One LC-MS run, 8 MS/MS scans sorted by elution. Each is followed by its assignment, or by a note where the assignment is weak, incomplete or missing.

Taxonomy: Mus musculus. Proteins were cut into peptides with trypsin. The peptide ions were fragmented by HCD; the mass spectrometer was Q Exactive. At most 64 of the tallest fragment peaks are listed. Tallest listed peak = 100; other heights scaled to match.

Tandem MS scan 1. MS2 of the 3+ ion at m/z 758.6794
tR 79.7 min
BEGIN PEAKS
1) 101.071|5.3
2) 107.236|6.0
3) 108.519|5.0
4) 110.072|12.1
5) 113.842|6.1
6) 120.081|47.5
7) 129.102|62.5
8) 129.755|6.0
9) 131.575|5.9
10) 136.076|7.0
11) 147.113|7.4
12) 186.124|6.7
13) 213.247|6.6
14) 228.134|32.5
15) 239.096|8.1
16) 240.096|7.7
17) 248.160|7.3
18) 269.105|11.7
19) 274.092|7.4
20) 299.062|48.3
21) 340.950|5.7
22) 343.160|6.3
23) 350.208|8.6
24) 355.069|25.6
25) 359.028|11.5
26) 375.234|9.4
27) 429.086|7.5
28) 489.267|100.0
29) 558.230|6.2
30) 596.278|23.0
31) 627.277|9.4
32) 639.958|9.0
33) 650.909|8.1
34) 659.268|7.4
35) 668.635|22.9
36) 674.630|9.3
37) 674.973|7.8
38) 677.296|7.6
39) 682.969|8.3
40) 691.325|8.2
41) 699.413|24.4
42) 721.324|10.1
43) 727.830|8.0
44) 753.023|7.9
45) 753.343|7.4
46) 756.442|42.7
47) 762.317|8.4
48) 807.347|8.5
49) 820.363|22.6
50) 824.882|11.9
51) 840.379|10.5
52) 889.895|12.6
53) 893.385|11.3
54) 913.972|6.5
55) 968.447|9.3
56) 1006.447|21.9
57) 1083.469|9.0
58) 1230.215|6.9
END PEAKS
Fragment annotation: y1 (147.113), y2 (248.160), y5 (489.267), y7 (691.325), y8 (820.363), y9 (1006.447), y11++ (596.278), y16++ (889.895), y18+++ (682.969), b2 (228.134), b5 (627.277), b7 (840.379), b8 (968.447), b9 (1083.469), b12++ (727.830), b15++ (893.385), y1-H2O (129.102), VQN(+0.98) internal (343.160), immonium Q (101.071), immonium H (110.072)
Proposed peptide: LNMHMNVQN(+0.98)GKWESDPSGTK
Probability: 98%

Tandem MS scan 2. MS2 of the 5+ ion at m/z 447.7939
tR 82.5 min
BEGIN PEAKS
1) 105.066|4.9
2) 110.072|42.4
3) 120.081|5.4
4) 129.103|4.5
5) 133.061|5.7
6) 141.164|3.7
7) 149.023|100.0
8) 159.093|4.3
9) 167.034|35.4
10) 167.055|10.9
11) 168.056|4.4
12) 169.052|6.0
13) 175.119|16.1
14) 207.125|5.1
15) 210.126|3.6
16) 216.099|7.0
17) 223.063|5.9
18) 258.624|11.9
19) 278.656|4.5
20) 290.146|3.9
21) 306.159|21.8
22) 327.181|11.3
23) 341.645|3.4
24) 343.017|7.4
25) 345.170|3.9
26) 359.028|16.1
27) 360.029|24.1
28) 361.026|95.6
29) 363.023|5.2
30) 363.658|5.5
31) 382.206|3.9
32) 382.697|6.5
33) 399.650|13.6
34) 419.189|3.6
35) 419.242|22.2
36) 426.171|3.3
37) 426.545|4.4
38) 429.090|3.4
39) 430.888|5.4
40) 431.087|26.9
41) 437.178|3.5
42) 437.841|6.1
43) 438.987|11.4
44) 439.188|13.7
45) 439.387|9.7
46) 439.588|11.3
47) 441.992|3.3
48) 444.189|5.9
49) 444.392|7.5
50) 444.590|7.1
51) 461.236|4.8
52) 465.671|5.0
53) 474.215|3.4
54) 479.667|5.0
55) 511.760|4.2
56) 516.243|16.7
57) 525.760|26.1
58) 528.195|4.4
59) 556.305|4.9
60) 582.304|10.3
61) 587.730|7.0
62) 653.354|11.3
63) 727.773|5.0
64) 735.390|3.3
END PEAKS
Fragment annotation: y1 (175.119), y2 (306.159), y3 (419.242), y3++ (210.126), y4 (556.305), y4++ (278.656), y5 (653.354), y5++ (327.181), y8+++ (345.170), y10+++ (426.545), b2 (216.099), b12++ (727.773), y6-NH3++ (382.697), p-H2O^5 (444.189), p-NH3^5 (444.392), immonium H (110.072), immonium F (120.081), p-NH3^5 isotope (444.590)
Proposed peptide: SQTNLTDC(+57.02)PFHDQPHLMR with a calcium ion in place of two protons (+37.947 Da); the site is not settled
Probability: 90%

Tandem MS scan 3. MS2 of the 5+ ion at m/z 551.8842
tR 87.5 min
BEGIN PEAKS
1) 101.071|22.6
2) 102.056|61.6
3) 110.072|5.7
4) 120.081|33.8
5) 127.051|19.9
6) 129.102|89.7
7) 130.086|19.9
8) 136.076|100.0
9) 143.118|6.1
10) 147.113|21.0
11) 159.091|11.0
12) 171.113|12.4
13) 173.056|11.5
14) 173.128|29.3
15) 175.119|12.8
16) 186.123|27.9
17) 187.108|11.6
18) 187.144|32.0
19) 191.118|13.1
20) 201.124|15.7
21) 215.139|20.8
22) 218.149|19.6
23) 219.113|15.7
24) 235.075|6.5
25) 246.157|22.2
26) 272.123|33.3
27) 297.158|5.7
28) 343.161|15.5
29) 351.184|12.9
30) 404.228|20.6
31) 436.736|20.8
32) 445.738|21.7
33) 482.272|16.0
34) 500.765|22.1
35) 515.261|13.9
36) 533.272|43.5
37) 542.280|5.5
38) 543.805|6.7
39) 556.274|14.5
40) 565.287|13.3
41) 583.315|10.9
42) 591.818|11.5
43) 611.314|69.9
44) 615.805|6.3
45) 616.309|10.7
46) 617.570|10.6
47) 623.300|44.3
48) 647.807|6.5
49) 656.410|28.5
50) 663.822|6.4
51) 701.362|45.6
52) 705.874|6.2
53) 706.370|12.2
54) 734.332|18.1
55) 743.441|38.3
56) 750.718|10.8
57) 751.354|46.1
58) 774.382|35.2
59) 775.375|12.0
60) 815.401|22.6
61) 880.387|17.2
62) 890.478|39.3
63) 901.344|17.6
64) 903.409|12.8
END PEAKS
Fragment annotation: y1 (147.113), y2 (218.149), y3 (404.228), y4 (533.272), y6 (701.362), y6++ (351.184), y7 (815.401), y9++ (500.765), y10++ (565.287), y11++ (615.805), b2 (173.056), b3 (272.123), b4 (343.161), b10++ (542.280), b11++ (591.818), b13++ (705.874), y1-H2O (129.102), y1-NH3 (130.086), y2-NH3 (201.124), y4-H2O (515.261), y10-H2O++ (556.274), y12-H2O++ (663.822), immonium Q (101.071), immonium E (102.056), immonium H (110.072), immonium F (120.081), immonium W (159.091), y11++ isotope (616.309), b13++ isotope (706.370)
Proposed peptide: GDVAFVKHQTVLDNTEGKNPAEWAK via the M+1 peak
Probability: 98%

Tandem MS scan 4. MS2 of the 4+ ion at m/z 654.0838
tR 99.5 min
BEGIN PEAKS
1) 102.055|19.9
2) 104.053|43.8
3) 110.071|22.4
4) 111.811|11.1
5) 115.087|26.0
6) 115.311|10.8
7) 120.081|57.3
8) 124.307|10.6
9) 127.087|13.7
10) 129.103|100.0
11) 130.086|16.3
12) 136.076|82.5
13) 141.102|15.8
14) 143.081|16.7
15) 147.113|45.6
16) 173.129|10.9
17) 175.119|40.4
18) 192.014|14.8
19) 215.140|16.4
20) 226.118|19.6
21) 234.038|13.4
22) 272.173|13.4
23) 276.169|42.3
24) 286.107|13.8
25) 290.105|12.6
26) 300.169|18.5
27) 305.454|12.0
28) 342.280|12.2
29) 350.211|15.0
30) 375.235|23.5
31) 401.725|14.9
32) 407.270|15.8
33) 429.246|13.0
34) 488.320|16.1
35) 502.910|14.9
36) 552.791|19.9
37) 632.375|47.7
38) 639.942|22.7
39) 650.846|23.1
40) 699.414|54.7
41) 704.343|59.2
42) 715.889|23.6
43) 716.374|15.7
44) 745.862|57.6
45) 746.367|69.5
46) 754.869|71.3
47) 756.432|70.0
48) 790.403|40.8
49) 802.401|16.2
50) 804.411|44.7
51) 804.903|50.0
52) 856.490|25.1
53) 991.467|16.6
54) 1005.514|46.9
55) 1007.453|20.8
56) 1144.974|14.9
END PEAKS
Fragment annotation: y1 (147.113), y3 (407.270), y5 (632.375), b9++ (552.791), b12++ (704.343), b13++ (754.869), b14++ (804.411), b17++ (991.467), y1-H2O (129.103), y1-NH3 (130.086), b2-NH3++ (127.087), b13-H2O++ (745.862), b13-NH3++ (746.367), immonium E (102.055), immonium M (104.053), immonium F (120.081), immonium Y (136.076)
Proposed peptide: RIRGESELYTSDTVMQN(+0.98)PQFIK
Probability: 70%
Competing matches: RIRGESELYTSDTVMQ(+0.98)NPQFIK (confidence 15%)

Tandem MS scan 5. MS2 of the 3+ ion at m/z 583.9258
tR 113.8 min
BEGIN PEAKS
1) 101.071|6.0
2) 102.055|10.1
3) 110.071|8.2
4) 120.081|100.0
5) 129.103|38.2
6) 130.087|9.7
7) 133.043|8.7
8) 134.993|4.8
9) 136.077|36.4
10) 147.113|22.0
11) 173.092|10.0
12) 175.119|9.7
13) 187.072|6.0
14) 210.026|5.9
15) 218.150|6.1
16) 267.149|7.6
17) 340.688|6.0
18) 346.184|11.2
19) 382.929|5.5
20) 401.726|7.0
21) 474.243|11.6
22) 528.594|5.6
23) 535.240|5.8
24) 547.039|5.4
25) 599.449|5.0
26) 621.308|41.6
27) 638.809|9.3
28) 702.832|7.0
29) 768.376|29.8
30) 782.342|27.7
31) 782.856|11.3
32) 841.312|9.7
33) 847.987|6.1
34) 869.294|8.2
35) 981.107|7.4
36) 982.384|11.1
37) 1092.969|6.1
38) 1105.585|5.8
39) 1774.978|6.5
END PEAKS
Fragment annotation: y1 (175.119), y3 (346.184), y4 (474.243), y5 (621.308), y6 (768.376), y13++ (782.342), b2 (187.072), b8 (869.294), b9 (982.384), a8 (841.312), immonium Q (101.071), immonium E (102.055), immonium F (120.081), immonium C(cam) (133.043)
Proposed peptide: GEC(+57.02)QSEGVLFFQGNR, carrying a sodium ion in place of a proton (+21.982 Da) at an undetermined site
Probability: 90%

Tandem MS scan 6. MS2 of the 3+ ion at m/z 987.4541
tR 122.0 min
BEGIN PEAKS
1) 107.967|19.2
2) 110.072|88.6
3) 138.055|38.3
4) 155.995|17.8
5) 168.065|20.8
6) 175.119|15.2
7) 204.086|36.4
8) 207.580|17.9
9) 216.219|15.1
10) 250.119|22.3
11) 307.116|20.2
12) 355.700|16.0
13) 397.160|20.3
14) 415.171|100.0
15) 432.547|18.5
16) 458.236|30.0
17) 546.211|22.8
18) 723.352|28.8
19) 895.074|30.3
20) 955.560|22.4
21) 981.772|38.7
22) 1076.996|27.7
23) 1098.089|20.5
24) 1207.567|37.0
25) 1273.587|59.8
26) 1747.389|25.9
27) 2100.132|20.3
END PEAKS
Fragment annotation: y1 (175.119), y4 (458.236), y6 (723.352), y19++ (1207.567), b3 (415.171), b4 (546.211), b3-H2O (397.160), a2 (250.119), immonium H (110.072)
Proposed peptide: NYHMYVYPVHWQFNELDQHPADR via the M+1 peak
Probability: 55%

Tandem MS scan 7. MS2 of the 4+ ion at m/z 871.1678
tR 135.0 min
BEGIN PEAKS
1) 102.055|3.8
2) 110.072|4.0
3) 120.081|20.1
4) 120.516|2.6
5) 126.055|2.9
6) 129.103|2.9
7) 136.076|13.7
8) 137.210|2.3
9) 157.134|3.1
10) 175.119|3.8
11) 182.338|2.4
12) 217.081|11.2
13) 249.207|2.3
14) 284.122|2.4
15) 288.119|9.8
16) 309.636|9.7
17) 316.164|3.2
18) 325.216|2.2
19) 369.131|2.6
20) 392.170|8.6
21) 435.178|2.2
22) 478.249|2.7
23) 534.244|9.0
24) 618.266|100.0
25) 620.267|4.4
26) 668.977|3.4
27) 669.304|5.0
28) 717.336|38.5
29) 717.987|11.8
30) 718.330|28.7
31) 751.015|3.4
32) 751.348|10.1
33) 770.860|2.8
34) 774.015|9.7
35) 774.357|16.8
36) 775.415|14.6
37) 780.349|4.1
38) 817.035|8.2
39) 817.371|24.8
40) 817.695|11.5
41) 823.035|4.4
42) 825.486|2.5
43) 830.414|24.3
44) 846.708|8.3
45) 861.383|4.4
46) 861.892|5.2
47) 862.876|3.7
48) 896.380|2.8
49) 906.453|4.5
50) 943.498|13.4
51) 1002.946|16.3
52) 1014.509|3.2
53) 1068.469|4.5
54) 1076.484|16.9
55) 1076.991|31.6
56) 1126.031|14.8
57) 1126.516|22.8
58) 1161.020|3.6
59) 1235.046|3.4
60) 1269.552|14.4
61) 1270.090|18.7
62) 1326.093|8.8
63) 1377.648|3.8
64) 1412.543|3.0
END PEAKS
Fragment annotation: y1 (175.119), y3 (392.170), y5 (618.266), y5++ (309.636), y6 (717.336), y7 (830.414), y8 (943.498), b3 (369.131), b7++ (435.178), b9++ (534.244), b14++ (861.383), b17++ (1002.946), b17+++ (668.977), b18++ (1076.484), b18+++ (717.987), b19++ (1126.031), b19+++ (751.015), b21+++ (823.035), b22++ (1269.552), b22+++ (846.708), b23++ (1326.093), y19-NH3++ (1076.991), SE internal (217.081), PGE internal (284.122), SEA internal (288.119), immonium E (102.055), immonium H (110.072), immonium F (120.081), b19+++ isotope (751.348), b14++ isotope (861.892)
Proposed peptide: C(+57.02)AHPHHEVVPFHC(+57.02)LPGEFVSEALLVPEGC(+57.02)R via the M+1 peak
Probability: 90%

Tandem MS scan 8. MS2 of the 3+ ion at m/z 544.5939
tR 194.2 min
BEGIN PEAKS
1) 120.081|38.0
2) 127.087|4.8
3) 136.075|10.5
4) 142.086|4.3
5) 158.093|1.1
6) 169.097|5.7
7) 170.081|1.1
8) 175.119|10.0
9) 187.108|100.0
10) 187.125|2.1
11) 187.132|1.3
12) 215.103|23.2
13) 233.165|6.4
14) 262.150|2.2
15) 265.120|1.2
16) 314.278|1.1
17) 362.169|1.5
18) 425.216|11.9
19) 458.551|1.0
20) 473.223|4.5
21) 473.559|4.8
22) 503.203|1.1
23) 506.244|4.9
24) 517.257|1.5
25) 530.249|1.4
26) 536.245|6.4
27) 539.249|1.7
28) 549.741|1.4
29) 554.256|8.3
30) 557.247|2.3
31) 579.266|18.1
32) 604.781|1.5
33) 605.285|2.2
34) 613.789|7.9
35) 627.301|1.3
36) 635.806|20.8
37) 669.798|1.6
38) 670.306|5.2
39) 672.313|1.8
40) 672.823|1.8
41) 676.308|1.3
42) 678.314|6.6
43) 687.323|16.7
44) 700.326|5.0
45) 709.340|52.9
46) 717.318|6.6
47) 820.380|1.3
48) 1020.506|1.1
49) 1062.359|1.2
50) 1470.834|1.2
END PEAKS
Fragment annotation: no assignments
Proposed peptide: none found